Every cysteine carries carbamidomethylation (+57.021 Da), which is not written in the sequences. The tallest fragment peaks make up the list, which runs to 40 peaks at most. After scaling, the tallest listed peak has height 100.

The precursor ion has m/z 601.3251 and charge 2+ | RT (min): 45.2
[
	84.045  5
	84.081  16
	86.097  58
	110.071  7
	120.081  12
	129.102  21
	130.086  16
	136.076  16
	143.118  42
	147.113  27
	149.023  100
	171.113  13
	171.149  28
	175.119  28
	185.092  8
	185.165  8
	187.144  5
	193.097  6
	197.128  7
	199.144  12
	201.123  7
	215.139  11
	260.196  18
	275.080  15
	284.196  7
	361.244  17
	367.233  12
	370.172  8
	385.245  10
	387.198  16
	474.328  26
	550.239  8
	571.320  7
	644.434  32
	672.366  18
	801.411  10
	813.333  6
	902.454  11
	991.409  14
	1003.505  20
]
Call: VVTTETAIPDR
Probability: 99%
PTMs: none; Calculated mass: 1200.6350 Da; Precursor mass error: +0.5 ppm; Share of listed intensity explained: 31%; Backbone bonds with an ion: 7 of 10; Stretches of unproven order: A7-I8, P9-D10
Annotation: y(1) +R (175.12), y(3) +PD (387.20), y(5) +AI (571.32), y(6) +T (672.37), y(7) +E (801.41), y(8) +T (902.45), y(9) +T (1003.51), b(2) +VV (199.14), y(3)-NH3 (370.17), a(2) (171.15), immonium E-H2O (84.05), immonium L/I (86.10)

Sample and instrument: The sample comes from Schistosoma mansoni. Sample conditions: material: male head; time: adult, 45 days after mouse infection; sex: male. Digestion protease: trypsin.